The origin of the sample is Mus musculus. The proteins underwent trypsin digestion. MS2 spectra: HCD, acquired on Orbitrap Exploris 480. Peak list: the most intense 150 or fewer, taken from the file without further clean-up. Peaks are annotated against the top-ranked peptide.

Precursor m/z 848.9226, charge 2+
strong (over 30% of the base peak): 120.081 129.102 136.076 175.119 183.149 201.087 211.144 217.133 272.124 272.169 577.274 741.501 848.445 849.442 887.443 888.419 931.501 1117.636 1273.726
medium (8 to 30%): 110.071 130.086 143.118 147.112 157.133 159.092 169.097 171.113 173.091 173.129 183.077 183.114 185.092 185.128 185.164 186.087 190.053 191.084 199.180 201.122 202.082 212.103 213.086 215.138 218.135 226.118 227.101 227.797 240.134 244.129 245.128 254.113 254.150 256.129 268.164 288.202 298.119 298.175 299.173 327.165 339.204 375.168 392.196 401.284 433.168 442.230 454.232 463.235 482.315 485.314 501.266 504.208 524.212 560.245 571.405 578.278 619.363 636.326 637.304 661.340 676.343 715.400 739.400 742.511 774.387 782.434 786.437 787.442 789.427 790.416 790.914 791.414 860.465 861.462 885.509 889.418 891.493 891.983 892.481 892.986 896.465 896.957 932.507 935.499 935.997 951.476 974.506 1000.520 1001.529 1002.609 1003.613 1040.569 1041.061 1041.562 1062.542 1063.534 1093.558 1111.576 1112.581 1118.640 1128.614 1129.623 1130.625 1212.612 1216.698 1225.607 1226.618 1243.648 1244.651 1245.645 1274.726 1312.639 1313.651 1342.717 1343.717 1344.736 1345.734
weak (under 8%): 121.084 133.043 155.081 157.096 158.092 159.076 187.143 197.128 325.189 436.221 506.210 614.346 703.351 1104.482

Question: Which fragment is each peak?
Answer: 147.112 y(1); 392.196 y(3); 463.235 y(4); 577.274 y(5); 676.343 y(6); 789.427 y(7); 860.465 y(8); 931.501 y(9); 1062.542 y(10); 1225.607 y(11); 1312.639 y(12); 201.087 b(2); 272.124 b(3); 129.102 y(1)-H2O; 130.086 y(1)-NH3; 375.168 y(3)-NH3; 560.245 y(5)-NH3; 183.077 b(2)-H2O; 254.113 b(3)-H2O; 454.232 b(5)-H2O; 173.091 a(2); 244.129 a(3); 136.076 immonium Y; 578.278 y(5) iso1; 861.462 y(8) iso1; 932.507 y(9) iso1; 1226.618 y(11) iso1; 1313.651 y(12) iso1

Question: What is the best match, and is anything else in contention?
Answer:
1. EAALSYMAALVNANMK: 99%
Further peaks fit a co-eluting peptide: TGVKDLTAVSNNAGVDNFGLGLLLR, 3+, precursor 848.80. Ions: 159.076 b(2); 175.119 y(1); 288.202 y(2); 401.284 y(3); 501.266 b(5); 614.346 b(6); 715.400 b(7); 741.501 y(7); 786.437 b(8); 885.509 b(9); 1002.609 y(9); 1117.636 y(10); 1216.698 y(11); 1273.726 y(12)